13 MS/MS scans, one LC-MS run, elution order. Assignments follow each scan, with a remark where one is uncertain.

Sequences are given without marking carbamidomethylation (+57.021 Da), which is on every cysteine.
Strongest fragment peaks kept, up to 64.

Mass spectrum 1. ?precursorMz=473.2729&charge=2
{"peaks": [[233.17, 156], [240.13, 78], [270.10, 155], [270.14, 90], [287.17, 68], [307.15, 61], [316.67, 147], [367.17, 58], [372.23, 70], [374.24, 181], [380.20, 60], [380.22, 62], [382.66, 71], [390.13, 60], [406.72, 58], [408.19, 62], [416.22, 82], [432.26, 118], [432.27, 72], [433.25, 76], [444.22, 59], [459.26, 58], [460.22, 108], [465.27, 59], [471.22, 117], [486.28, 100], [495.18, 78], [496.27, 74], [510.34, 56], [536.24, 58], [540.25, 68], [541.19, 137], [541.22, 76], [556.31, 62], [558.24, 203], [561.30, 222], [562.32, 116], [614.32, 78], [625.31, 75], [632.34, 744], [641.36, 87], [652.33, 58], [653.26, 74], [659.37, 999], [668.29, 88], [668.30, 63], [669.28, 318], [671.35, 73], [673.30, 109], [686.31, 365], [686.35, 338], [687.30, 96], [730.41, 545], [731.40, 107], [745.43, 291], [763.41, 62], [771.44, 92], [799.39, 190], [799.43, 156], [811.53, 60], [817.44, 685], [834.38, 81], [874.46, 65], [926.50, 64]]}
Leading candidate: KSAPSTGGIK
Estimated confidence: 0.99
Annotation:
374.24,y4+
562.32,y6+
659.37,y7+
730.41,y8+
817.44,y9+
287.17,b3+
686.35,b8+
799.43,b9+
641.36,y7-H2O+
270.14,b3-NH3+

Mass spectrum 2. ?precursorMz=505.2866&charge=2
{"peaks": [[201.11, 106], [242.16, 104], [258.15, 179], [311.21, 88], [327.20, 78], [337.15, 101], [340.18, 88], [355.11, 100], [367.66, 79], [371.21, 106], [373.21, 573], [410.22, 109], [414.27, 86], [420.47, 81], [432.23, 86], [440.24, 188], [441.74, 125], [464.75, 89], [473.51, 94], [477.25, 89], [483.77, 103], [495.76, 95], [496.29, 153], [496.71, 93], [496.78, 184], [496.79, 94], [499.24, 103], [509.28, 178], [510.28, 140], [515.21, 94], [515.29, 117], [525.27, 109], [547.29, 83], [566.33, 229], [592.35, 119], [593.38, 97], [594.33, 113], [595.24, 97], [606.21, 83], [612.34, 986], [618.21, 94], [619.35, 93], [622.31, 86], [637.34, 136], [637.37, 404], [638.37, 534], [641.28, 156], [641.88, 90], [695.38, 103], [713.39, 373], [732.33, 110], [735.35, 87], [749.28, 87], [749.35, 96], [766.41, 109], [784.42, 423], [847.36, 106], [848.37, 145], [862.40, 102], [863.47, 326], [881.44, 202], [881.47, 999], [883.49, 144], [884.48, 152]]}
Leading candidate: KPATPAAPEK
Estimated confidence: 0.99
Annotation:
373.21,y3+
515.29,y5+
258.15,y5++
612.34,y6+
713.39,y7+
784.42,y8+
881.47,y9+
566.33,b6+
637.37,b7+
863.47,b9+
432.23,b9++
594.33,y6-H2O+
695.38,y7-H2O+
766.41,y8-H2O+
619.35,b7-H2O+
496.29,p-H2O++
496.78,p-NH3++

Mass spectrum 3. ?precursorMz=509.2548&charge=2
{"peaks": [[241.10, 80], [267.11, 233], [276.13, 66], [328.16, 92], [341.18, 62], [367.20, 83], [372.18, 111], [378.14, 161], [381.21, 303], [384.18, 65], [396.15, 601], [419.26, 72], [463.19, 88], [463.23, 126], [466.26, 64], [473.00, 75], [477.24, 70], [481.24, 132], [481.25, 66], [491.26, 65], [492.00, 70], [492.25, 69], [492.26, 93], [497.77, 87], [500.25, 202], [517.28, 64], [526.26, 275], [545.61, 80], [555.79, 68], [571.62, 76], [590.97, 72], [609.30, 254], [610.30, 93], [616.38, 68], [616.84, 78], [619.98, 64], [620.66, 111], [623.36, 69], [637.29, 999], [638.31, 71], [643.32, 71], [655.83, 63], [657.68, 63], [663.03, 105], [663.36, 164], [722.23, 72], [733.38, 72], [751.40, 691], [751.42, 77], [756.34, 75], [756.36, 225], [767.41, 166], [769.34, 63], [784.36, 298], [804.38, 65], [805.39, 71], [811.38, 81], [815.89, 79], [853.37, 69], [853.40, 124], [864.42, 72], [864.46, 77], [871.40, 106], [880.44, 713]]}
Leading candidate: HEELQFSK
Estimated confidence: 0.99
Annotation:
381.21,y3+
751.40,y6+
880.44,y7+
267.11,b2+
396.15,b3+
637.29,b5+
784.36,b6+
871.40,b7+
491.26,y4-H2O+
492.25,y4-NH3+
378.14,b3-H2O+
609.30,a5+
756.36,a6+
500.25,p-H2O++
276.13,int. QF
372.18,int. EEL

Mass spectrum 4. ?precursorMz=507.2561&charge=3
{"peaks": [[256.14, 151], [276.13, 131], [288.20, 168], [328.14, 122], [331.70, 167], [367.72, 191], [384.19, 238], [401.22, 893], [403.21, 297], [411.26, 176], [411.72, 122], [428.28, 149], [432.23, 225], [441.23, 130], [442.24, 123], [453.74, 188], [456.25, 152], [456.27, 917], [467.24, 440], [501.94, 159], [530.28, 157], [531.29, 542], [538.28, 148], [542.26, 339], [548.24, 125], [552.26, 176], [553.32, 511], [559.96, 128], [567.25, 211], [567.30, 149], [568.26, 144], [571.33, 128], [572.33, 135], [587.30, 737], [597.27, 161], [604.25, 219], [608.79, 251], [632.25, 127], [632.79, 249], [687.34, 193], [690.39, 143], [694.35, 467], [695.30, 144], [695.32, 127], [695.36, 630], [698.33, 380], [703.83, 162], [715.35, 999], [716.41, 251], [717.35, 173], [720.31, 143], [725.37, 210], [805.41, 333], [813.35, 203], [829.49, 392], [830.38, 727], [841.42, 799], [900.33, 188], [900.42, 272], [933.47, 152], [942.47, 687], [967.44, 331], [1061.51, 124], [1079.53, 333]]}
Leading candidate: RLWPHDQWPER
Estimated confidence: 0.99
Annotation:
401.22,y3+
587.30,y4+
715.35,y5+
830.38,y6+
967.44,y7+
456.27,b3+
553.32,b4+
690.39,b5+
805.41,b6+
403.21,b6++
933.47,b7+
467.24,b7++
384.19,y3-NH3+
698.33,y5-NH3+
813.35,y6-NH3+
428.28,a3+

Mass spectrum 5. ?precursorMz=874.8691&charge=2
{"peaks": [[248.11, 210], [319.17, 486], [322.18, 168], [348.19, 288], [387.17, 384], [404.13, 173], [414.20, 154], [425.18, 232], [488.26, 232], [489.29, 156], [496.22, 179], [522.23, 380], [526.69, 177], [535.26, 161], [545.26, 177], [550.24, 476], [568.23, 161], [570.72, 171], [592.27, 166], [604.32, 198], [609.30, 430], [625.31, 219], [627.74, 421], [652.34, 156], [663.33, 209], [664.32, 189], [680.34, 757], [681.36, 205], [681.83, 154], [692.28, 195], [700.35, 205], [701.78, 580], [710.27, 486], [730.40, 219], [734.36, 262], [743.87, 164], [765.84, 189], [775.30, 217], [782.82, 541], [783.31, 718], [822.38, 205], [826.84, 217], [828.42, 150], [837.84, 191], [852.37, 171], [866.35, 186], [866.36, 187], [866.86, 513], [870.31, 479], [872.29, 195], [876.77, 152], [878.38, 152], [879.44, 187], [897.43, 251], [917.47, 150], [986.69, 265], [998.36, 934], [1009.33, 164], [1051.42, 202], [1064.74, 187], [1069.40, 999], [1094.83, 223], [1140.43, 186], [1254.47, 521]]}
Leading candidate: ALYFNAAQCCCAGSR
Estimated confidence: 0.99
Annotation:
319.17,y3+
550.24,y5+
710.27,y6+
870.31,y7+
998.36,y8+
1069.40,y9+
1140.43,y10+
570.72,y10++
1254.47,y11+
627.74,y11++
782.82,y13++
348.19,b3+
609.30,b5+
680.34,b6+
879.44,b8+
526.69,y9-NH3++
692.28,y12-H2O++
592.27,b5-NH3+
663.33,b6-NH3+
734.36,b7-NH3+
866.35,p-NH3++
425.18,int. YFN
496.22,int. YFNA

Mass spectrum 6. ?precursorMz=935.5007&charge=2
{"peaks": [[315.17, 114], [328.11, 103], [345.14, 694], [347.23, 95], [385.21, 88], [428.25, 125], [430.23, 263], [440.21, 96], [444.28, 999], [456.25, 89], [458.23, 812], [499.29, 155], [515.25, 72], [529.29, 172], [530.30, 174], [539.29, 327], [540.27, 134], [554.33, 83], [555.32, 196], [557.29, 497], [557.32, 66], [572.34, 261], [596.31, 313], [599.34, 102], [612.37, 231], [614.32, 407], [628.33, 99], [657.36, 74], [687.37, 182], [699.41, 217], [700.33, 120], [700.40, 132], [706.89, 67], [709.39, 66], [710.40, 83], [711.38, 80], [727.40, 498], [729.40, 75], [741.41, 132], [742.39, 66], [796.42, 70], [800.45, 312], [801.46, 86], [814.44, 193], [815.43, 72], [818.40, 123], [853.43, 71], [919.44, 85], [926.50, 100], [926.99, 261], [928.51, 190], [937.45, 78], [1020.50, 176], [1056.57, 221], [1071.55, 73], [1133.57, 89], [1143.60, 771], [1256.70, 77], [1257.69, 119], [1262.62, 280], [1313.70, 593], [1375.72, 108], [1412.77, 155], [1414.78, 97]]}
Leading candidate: TQDLVGISQQLDQPSIK
Estimated confidence: 0.99
Annotation:
347.23,y3+
444.28,y4+
572.34,y5+
687.37,y6+
800.45,y7+
928.51,y8+
1056.57,y9+
1143.60,y10+
1256.70,y11+
1313.70,y12+
657.36,y12++
1412.77,y13+
706.89,y13++
345.14,b3+
458.23,b4+
557.29,b5+
614.32,b6+
727.40,b7+
814.44,b8+
554.33,y5-H2O+
555.32,y5-NH3+
328.11,b3-NH3+
440.21,b4-H2O+
539.29,b5-H2O+
540.27,b5-NH3+
596.31,b6-H2O+
709.39,b7-H2O+
796.42,b8-H2O+
430.23,a4+
699.41,a7+
926.50,p-H2O++
926.99,p-NH3++
385.21,int. DLVG

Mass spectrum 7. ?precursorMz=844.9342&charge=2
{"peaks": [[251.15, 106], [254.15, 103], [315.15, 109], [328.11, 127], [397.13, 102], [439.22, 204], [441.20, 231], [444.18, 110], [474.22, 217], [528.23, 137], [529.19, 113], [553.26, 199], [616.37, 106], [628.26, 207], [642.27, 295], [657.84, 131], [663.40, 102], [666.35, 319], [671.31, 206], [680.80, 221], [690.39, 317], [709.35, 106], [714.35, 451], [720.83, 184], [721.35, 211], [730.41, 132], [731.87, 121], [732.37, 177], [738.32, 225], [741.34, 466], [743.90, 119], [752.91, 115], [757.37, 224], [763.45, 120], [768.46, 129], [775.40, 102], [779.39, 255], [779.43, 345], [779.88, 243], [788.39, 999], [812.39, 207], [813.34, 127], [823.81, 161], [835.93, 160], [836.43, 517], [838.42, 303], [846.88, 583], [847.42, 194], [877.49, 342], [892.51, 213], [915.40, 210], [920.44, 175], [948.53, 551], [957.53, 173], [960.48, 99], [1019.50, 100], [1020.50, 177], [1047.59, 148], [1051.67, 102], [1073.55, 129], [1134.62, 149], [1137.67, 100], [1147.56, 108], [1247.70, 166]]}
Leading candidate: IPDDSNVANTFNLLR
Estimated confidence: 0.99
Annotation:
763.45,y6+
877.49,y7+
948.53,y8+
1047.59,y9+
788.39,y14++
441.20,b4+
528.23,b5+
642.27,b6+
741.34,b7+
779.39,y14-H2O++
779.88,y14-NH3++
835.93,p-H2O++
836.43,p-NH3++
328.11,int. PDD
529.19,int. PDDSN
628.26,int. PDDSNV

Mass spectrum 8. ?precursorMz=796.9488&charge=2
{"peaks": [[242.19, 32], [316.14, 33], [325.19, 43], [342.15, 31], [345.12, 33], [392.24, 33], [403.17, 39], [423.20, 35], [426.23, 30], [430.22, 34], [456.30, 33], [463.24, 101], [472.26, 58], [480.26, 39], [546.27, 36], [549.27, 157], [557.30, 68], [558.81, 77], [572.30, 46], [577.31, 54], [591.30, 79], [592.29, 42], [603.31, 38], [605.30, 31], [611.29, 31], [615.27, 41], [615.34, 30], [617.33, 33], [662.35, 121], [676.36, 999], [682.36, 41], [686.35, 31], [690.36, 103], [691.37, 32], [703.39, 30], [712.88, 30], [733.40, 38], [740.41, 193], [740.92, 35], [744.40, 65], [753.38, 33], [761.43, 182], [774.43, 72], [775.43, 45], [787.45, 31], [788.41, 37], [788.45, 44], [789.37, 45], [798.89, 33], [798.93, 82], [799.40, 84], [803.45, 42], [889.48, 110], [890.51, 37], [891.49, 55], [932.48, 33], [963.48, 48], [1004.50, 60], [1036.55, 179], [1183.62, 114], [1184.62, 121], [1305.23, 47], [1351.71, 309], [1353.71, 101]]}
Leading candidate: LKPAFFQVLCEIK
Estimated confidence: 0.99
Annotation:
549.27,y4+
662.35,y5+
761.43,y6+
889.48,y7+
1036.55,y8+
1183.62,y9+
1351.71,y11+
676.36,y11++
740.41,y12++
242.19,b2+
744.40,y6-NH3+
403.17,int. LCE
463.24,int. PAFF
591.30,int. PAFFQ
1184.62,y9+ isotope

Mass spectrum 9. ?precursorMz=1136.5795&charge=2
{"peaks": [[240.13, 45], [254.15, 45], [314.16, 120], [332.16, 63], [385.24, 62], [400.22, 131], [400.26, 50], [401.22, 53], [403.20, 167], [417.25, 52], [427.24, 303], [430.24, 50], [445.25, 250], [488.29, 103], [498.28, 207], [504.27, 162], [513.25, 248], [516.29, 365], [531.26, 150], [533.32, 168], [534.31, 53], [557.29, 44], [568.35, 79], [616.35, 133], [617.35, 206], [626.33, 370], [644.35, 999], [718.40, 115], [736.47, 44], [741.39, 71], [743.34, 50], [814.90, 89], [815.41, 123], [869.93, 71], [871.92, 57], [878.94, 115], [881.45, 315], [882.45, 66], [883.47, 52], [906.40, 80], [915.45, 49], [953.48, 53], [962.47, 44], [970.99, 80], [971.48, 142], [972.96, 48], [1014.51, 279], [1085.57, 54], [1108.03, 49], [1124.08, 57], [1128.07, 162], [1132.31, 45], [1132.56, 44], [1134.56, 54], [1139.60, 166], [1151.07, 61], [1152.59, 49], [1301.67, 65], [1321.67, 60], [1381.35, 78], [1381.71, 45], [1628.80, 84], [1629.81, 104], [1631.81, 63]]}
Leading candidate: MISIAQPTEYGTVYTLDELK
Estimated confidence: 0.95
Annotation:
504.27,y4+
617.35,y5+
718.40,y6+
881.45,y7+
1301.67,y11+
1628.80,y14+
814.90,y14++
878.94,y15++
970.99,y17++
1014.51,y18++
332.16,b3+
445.25,b4+
516.29,b5+
644.35,b6+
741.39,b7+
971.48,b9+
1134.56,b10+
869.93,y15-H2O++
962.47,y17-NH3++
314.16,b3-H2O+
427.24,b4-H2O+
498.28,b5-H2O+
626.33,b6-H2O+
953.48,b9-H2O+
417.25,a4+
488.29,a5+
1128.07,p-NH3++
385.24,int. ISIA
815.41,y14++ isotope
1629.81,y14+ isotope

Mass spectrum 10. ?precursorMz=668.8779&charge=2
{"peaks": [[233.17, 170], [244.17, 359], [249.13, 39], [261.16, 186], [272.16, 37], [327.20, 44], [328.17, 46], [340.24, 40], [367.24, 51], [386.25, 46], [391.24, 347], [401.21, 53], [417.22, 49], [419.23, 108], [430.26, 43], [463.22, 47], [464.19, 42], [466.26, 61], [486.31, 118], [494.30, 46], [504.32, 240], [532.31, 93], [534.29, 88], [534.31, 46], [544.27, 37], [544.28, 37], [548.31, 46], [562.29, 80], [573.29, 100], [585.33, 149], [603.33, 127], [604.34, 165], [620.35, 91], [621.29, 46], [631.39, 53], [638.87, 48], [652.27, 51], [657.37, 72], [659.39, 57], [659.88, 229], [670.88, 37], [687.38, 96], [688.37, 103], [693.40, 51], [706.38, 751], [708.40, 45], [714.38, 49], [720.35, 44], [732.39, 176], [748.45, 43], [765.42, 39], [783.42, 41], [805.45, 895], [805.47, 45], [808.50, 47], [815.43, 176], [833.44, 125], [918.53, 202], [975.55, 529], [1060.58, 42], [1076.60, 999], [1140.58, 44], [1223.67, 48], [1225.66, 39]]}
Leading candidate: LFTGIVSDLFPK
Estimated confidence: 0.99
Annotation:
244.17,y2+
391.24,y3+
504.32,y4+
706.38,y6+
805.45,y7+
918.53,y8+
975.55,y9+
1076.60,y10+
1223.67,y11+
261.16,b2+
419.23,b4+
532.31,b5+
631.39,b6+
833.44,b8+
486.31,y4-H2O+
688.37,y6-H2O+
603.33,y11-H2O++
401.21,b4-H2O+
815.43,b8-H2O+
233.17,a2+
659.88,p-H2O++
272.16,int. TGI
463.22,int. SDLF

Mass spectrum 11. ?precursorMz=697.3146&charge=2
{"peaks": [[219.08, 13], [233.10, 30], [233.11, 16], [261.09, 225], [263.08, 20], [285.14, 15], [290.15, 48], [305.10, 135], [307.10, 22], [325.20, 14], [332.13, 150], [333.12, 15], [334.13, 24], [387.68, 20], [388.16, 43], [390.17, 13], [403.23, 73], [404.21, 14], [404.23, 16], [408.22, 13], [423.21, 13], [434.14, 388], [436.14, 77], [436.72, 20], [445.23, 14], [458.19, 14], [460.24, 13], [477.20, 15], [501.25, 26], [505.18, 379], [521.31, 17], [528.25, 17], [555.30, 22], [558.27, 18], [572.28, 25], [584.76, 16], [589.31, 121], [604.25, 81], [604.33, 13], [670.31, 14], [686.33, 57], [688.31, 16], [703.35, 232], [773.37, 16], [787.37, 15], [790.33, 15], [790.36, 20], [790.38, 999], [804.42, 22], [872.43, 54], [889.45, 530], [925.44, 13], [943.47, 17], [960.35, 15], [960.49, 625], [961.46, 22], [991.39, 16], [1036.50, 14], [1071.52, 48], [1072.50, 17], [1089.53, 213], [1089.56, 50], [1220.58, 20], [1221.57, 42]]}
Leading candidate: (ac)-MMEAVSNWLDR
Estimated confidence: 0.99
Annotation:
290.15,y2+
403.23,y3+
589.31,y4+
703.35,y5+
790.38,y6+
889.45,y7+
445.23,y7++
960.49,y8+
1089.53,y9+
1220.58,y10+
305.10,b2+
434.14,b3+
505.18,b4+
604.25,b5+
991.39,b8+
572.28,y4-NH3+
686.33,y5-NH3+
773.37,y6-NH3+
872.43,y7-NH3+
943.47,y8-NH3+
1071.52,y9-H2O+
1072.50,y9-NH3+
688.31,p-H2O++
261.09,int. ME
332.13,int. MEA
388.16,int. SNW
501.25,int. SNWL

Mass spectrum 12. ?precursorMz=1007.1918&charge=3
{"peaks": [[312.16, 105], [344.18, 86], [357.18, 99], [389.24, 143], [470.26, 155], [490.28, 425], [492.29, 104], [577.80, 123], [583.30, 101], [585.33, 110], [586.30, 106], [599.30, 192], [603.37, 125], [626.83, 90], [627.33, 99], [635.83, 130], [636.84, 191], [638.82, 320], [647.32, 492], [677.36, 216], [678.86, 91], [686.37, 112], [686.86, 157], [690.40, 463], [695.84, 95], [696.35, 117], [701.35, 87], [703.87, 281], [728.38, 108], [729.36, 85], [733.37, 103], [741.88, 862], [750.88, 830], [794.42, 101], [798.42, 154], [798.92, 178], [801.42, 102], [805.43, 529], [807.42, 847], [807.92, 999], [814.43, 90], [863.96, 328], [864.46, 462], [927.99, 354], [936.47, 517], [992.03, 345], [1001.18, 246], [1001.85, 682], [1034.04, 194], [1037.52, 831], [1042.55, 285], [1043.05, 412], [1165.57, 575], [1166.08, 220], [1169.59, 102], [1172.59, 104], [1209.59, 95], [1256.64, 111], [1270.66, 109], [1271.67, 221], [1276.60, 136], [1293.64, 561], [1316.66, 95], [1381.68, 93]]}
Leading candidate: VEQLESDRLTVTELIQQTMDSITELK
Estimated confidence: 0.99
Annotation:
389.24,y3+
490.28,y4+
603.37,y5+
690.40,y6+
805.43,y7+
936.47,y8+
1037.52,y9+
1165.57,y10+
583.30,y10++
1293.64,y11+
647.32,y11++
703.87,y12++
357.18,b3+
470.26,b4+
599.30,b5+
586.30,b10++
1270.66,b11+
635.83,b11++
686.37,b12++
750.88,b13++
807.42,b14++
863.96,b15++
927.99,b16++
992.03,b17++
1042.55,b18++
1276.60,y11-NH3+
638.82,y11-NH3++
626.83,b11-H2O++
677.36,b12-H2O++
741.88,b13-H2O++
798.42,b14-H2O++
1034.04,b18-NH3++
1256.64,b22-H2O++
1001.18,p-H2O+++
344.18,int. TEL
627.33,b11-H2O++ isotope
798.92,b14-H2O++ isotope
807.92,b14++ isotope
864.46,b15++ isotope
1043.05,b18++ isotope

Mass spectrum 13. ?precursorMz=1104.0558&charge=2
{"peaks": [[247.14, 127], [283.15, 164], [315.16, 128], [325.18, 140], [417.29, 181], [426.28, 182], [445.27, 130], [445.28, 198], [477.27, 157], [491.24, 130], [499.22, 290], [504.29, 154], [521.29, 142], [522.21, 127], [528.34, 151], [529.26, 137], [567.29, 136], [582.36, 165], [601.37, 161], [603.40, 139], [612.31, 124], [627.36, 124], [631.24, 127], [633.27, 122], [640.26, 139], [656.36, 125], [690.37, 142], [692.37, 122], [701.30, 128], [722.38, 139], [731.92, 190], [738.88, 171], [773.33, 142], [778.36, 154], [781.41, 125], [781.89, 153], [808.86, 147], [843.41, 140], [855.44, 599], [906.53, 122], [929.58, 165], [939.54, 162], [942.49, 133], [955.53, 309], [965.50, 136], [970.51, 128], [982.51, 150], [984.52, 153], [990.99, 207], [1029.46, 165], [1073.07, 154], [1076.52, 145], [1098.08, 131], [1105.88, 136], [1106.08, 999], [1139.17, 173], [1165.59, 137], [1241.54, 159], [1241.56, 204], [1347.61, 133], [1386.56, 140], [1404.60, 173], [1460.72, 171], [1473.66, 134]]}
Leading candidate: FVVVCGDGEYIIYTAMTLR
Estimated confidence: 0.60
Annotation:
692.37,y6+
855.44,y7+
247.14,b2+
445.28,b4+

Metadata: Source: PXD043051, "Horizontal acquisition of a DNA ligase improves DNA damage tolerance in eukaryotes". The biological source of the sample is Adineta vaga. Recorded for this sample: material: whole animal soluble protein extract. Proteins were digested with trypsin. The measurements were made on timsTOF Pro.